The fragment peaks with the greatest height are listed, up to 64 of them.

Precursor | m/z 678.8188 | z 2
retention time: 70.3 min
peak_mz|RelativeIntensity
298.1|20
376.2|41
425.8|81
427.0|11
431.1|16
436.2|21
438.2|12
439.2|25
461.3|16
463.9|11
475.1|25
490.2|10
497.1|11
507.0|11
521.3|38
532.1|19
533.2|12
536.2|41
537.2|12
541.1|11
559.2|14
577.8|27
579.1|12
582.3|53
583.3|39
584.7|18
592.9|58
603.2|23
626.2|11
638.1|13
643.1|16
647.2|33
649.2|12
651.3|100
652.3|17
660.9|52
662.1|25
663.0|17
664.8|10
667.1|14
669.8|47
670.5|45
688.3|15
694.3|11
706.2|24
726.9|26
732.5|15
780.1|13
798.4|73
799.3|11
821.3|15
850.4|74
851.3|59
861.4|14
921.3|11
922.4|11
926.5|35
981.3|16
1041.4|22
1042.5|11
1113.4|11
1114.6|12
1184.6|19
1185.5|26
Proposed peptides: {"DSLDQFDC[+57.0215]K[+229.1629]": "99%"}
PTMs: carbamidomethylation on C8 and a TMT 6/10/11-plex tag on K9
Formula: C54[13C]4H90N13[15N]O21S
Theoretical neutral mass: 1355.6230 Da
Precursor error: +0.0 ppm
Protein: Exportin-5 (XPO5, Q9HAV4)
Protein's organism: Homo sapiens
Measured neutral mass: 1355.623 Da
Residues whose order the peaks leave open: D1-S2
Peak identities: 298.1 -> b3-H2O, 376.2 -> y1, 431.1 -> b4, 463.9 -> y5^2+, 521.3 -> y6^2+, 536.2 -> y2, 537.2 -> y2 isotope, 541.1 -> b5-H2O, 559.2 -> b5, 577.8 -> y7^2+, 651.3 -> y3, 652.3 -> y3 isotope, 669.8 -> precursor-H2O^2+, 688.3 -> b6-H2O, 706.2 -> b6, 798.4 -> y4, 799.3 -> y4 isotope, 821.3 -> b7, 926.5 -> y5, 981.3 -> b8, 1041.4 -> y6, 1042.5 -> y6 isotope

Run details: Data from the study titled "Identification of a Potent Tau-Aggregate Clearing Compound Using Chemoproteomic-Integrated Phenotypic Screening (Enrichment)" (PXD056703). The sample originates from Homo sapiens. Recorded for this sample: strain: SH-SY5Y; material: cell lysate; extract: streptavidin enrichment of probe-labelled proteins. The peptides come from proteins digested with trypsin. The instrument was Orbitrap Fusion Lumos, and the fragmentation method was CID. Fragment tolerance: 0.5 m/z.